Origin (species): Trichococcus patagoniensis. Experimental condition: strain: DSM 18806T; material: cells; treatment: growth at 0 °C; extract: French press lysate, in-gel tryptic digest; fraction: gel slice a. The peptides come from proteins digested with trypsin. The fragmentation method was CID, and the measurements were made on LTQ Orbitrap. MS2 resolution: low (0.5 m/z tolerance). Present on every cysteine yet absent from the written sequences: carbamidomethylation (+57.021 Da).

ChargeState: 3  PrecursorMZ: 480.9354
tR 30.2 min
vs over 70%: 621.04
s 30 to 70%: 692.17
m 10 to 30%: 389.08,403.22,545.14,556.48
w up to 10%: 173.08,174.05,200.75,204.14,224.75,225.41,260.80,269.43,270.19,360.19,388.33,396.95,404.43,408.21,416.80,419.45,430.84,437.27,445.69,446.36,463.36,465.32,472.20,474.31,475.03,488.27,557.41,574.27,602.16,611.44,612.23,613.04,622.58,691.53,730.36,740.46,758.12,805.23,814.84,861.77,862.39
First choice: SLEYGVNHLALPK (confidence 0.85); something unlisted (confidence 0.15)
PTMs: none
Elemental formula: C66H105N17O19
Calculated mass: 1439.7773 Da
Error: +4.9 ppm
Bond coverage: 3 of 12
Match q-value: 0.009
Observed mass: 1439.784 Da
Residues whose order the peaks leave open: S1-L2, Y4-V6, N7-K13
Annotation:
173.08  a(2)
396.95  y(7)^2
437.27  y(8)-H2O^2
556.48  y(10)^2
621.04  y(11)^2